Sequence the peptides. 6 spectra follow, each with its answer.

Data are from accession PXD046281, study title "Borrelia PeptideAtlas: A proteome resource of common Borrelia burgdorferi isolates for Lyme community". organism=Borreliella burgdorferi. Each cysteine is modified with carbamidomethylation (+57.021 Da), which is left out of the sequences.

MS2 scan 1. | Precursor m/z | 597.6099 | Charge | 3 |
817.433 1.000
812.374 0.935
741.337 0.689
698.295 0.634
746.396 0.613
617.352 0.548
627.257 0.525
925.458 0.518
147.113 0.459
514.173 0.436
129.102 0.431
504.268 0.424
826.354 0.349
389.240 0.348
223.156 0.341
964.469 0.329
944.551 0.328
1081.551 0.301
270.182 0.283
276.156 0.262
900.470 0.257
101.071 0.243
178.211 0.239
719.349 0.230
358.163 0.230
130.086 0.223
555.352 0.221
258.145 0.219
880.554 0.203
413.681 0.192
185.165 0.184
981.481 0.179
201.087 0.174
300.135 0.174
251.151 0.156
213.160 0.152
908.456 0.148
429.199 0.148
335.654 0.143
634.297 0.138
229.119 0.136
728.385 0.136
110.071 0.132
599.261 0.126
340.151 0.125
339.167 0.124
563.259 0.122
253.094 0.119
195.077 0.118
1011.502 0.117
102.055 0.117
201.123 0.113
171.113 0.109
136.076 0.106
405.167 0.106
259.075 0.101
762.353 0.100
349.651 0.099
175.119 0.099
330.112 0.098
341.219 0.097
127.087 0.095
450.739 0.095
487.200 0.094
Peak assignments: 147.113 [y1+ +K], 276.156 [y2+ +E], 389.240 [y3+ +L], 504.268 [y4+ +D], 617.352 [y5+ +I], 746.396 [y6+ +E], 817.433 [y7+ +A], 964.469 [y8+ +M(ox)], 514.173 [b4+], 627.257 [b5+ +L], 698.295 [b6+ +A], 349.651 [b6++], 826.354 [b7+ +Q], 413.681 [b7++], 487.200 [b8++ +M(ox)], 129.102 [y1-H2O+], 130.086 [y1-NH3+], 258.145 [y2-H2O+], 728.385 [y6-H2O+], 900.470 [y8-CH4SO+], 563.259 [b5-CH4SO+], 634.297 [b6-CH4SO+], 762.353 [b7-CH4SO+], 405.167 [b7-NH3++], 599.261 [a5+], 201.087 [internal AE], 201.123 [internal DL-CO], 229.119 [internal DL], 253.094 [internal HD], 340.151 [internal EID-H2O], 358.163 [internal EID], 429.199 [internal AEID], 101.071 [immonium Q], 102.055 [immonium E], 110.071 [immonium H]
Possible peptides:
* NM(ox)HDLAQM(ox)AEIDLEK at M+1 | confident
Modified residues: oxidation on M2 and oxidation on M8
Calculated monoisotopic mass: 1788.8022 Da
Matched intensity: 60%
Backbone bonds with an ion: 11 of 14

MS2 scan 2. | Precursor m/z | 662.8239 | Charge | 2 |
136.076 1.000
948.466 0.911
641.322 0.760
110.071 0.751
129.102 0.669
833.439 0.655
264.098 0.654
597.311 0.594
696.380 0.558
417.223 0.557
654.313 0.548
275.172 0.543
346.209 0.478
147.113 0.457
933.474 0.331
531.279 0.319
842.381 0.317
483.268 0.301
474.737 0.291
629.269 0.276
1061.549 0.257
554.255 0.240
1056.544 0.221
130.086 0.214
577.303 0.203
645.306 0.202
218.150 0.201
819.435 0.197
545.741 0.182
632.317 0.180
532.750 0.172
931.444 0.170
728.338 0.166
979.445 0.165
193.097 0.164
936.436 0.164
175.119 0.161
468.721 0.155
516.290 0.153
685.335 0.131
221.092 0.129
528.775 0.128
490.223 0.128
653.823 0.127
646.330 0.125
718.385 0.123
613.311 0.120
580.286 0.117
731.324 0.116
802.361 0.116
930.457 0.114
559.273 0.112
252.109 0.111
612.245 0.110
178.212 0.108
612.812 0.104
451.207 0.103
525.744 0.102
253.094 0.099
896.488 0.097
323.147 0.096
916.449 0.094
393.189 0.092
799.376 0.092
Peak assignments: 147.113 [y1+ +K], 218.150 [y2+ +A], 275.172 [y3+ +G], 346.209 [y4+ +A], 483.268 [y5+ +H], 597.311 [y6+ +N], 696.380 [y7+ +V], 833.439 [y8+ +H], 417.223 [y8++], 948.466 [y9+ +D], 474.737 [y9++], 1061.549 [y10+ +L], 531.279 [y10++], 612.812 [y11++ +Y], 129.102 [y1-H2O+], 130.086 [y1-NH3+], 580.286 [y6-NH3+], 930.457 [y9-H2O+], 931.444 [y9-NH3+], 252.109 [internal NH], 253.094 [internal DH], 323.147 [internal NHA], 110.071 [immonium H], 136.076 [immonium Y], 613.311 [y11++ 13C]
Possible peptides:
* (ac)-GYLDHVNHAGAK at M+1 | confident
Modified residues: acetylation on the N-terminus
Calculated monoisotopic mass: 1322.6367 Da
Matched intensity: 56%
Backbone bonds with an ion: 11 of 11

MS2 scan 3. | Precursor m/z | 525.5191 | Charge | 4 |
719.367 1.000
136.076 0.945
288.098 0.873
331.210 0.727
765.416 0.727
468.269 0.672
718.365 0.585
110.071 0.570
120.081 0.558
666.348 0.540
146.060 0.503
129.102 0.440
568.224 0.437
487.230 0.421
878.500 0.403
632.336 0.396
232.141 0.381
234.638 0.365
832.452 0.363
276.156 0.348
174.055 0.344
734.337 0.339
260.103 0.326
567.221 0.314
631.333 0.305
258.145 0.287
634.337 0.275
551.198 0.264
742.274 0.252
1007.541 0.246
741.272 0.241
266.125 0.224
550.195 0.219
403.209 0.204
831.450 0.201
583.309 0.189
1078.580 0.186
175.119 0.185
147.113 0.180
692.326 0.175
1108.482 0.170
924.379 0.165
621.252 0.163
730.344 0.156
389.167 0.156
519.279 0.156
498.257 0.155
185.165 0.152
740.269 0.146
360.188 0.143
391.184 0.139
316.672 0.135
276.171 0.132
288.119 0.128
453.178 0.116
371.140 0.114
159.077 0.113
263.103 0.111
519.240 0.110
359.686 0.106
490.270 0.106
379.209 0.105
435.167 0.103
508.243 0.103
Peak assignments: 147.113 [y1+ +K], 276.156 [y2+ +E], 391.184 [y3+ +D], 519.279 [y4+ +K], 666.348 [y5+ +F], 765.416 [y6+ +V], 878.500 [y7+ +I], 1007.541 [y8+ +E], 1078.580 [y9+ +A], 583.309 [y10++ +S], 734.337 [b6+], 129.102 [y1-H2O+], 258.145 [y2-H2O+], 288.119 [internal SAE], 389.167 [internal TSAE], 490.270 [internal KDFV], 120.081 [immonium F]
Possible peptides:
* LN(deam)DKDFVTSAEIVFKDEK | confident
Modified residues: deamidation on N2
Calculated monoisotopic mass: 2098.0470 Da
Precursor error: +0.1 ppm
Matched intensity: 26%
Backbone bonds with an ion: 11 of 17

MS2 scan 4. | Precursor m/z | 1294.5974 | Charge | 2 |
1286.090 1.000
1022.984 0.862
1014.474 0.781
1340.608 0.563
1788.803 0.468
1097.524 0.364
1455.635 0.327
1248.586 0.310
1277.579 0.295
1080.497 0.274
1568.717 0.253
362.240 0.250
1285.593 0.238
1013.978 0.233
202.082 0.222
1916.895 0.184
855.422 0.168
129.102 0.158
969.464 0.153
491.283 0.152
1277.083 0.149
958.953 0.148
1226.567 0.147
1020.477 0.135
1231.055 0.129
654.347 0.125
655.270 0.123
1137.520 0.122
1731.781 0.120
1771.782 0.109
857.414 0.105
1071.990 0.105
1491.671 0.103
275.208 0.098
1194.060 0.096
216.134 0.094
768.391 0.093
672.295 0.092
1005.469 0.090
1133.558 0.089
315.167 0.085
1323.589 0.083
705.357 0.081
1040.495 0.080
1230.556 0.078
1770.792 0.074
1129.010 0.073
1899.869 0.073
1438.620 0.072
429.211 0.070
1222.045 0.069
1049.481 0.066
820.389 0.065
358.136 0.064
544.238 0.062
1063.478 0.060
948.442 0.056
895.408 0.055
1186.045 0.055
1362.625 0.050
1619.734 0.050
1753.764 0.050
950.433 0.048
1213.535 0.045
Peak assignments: 275.208 [y2+ +KK], 362.240 [y3+ +S], 491.283 [y4+ +E], 654.347 [y5+ +Y], 768.391 [y6+ +N], 855.422 [y7+ +S], 969.464 [y8+ +N], 1040.495 [y9+ +A], 1097.524 [y10+ +G], 1226.567 [y11+ +E], 1340.608 [y12+ +N], 1455.635 [y13+ +D], 1568.717 [y14+ +L], 1731.781 [y15+ +Y], 1788.803 [y16+ +G], 1916.895 [y17+ +K], 958.953 [y17++], 1022.984 [y18++ +Q], 1080.497 [y19++ +N(deam)], 1137.520 [y20++ +N], 1194.060 [y21++ +L], 202.082 [b2+ +SN], 315.167 [b3+ +L], 429.211 [b4+ +N], 544.238 [b5+ +N(deam)], 672.295 [b6+ +Q], 857.414 [b8+ +KG], 1020.477 [b9+ +Y], 1133.558 [b10+ +L], 1248.586 [b11+ +D], 1362.625 [b12+ +N], 1491.671 [b13+ +E], 1619.734 [b15+ +GA], 129.102 [y1-H2O+], 1323.589 [y12-NH3+], 1438.620 [y13-NH3+], 1770.792 [y16-H2O+], 1771.782 [y16-NH3+], 1899.869 [y17-NH3+], 950.433 [y17-NH3++], 1013.978 [y18-H2O++], 1014.474 [y18-NH3++], 1071.990 [y19-NH3++], 1129.010 [y20-NH3++], 655.270 [b6-NH3+], 1285.593 [precursor-H2O++], 1286.090 [precursor-NH3++], 216.134 [internal SK], 358.136 [internal NN(deam)Q]
Possible peptides:
* SNLNN(deam)QKGYLDNEGANSNYESKK | fairly confident
Modified residues: deamidation on N5
Calculated monoisotopic mass: 2587.1787 Da
Precursor error: +0.6 ppm
Matched intensity: 88%
Backbone bonds with an ion: 20 of 22

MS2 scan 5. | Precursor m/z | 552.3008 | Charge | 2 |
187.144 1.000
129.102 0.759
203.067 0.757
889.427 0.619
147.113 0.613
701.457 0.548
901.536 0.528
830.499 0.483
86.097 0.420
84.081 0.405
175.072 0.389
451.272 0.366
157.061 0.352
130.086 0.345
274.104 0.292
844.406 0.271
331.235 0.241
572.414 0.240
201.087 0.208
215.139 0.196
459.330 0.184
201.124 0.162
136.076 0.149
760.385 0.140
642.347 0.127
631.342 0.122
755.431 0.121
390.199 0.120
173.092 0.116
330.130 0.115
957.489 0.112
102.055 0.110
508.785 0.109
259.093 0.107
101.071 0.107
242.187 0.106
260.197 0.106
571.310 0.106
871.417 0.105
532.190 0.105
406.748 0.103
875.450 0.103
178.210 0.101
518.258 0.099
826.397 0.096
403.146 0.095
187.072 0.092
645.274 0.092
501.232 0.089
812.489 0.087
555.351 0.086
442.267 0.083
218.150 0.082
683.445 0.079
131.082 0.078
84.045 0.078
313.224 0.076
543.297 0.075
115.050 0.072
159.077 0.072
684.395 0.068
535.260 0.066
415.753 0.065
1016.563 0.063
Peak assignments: 147.113 [y1+ +K], 260.197 [y2+ +L], 331.235 [y3+ +A], 459.330 [y4+ +K], 187.072 [b2+ +N(deam)A], 274.104 [b3+ +S], 129.102 [y1-H2O+], 130.086 [y1-NH3+], 242.187 [y2-H2O+], 313.224 [y3-H2O+], 159.077 [a2+], 543.297 [precursor-H2O++], 84.045 [immonium E-H2O], 84.081 [immonium K-NH3], 86.097 [immonium L/I], 102.055 [immonium E]
Possible peptides:
* N(deam)ASNEKKALK | fairly confident
Modified residues: deamidation on N1
Calculated monoisotopic mass: 1102.5982 Da
Precursor error: -10.1 ppm
Matched intensity: 30%
Backbone bonds with an ion: 6 of 9

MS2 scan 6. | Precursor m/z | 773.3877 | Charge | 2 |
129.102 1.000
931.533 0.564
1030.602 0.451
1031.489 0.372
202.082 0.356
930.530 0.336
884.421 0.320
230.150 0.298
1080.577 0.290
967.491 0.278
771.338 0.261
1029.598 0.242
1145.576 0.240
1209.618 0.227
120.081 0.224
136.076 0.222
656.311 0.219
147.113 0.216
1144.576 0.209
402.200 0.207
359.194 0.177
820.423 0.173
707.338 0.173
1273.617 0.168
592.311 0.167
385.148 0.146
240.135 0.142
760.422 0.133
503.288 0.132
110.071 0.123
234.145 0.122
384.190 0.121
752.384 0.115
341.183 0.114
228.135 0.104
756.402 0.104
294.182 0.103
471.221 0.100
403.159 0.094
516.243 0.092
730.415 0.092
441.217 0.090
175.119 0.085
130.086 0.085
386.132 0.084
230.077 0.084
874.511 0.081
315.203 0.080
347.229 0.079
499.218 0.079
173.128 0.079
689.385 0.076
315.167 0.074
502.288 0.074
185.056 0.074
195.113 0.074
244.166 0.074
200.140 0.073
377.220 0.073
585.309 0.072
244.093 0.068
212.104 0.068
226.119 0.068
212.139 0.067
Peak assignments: 147.113 [y1+ +K], 294.182 [y2+ +F], 441.217 [y3+ +M(ox)], 656.311 [y6+ +SGA], 771.338 [y7+ +D], 884.421 [y8+ +I], 1031.489 [y9+ +F], 516.243 [y9++], 1144.576 [y10+ +L], 1273.617 [y11+ +E], 129.102 [y1-H2O+], 130.086 [y1-NH3+], 377.220 [y3-CH4SO+], 592.311 [y6-CH4SO+], 707.338 [y7-CH4SO+], 820.423 [y8-CH4SO+], 967.491 [y9-CH4SO+], 1080.577 [y10-CH4SO+], 1209.618 [y11-CH4SO+], 244.166 [a2+], 503.288 [internal ELFI], 120.081 [immonium F], 1145.576 [y10+ 13C]
Possible peptides:
* (ac)-TKELFIDSGAM(ox)FK at M+1 | confident
Modified residues: acetylation on the N-terminus and oxidation on M11
Calculated monoisotopic mass: 1543.7592 Da
Matched intensity: 47%
Backbone bonds with an ion: 9 of 12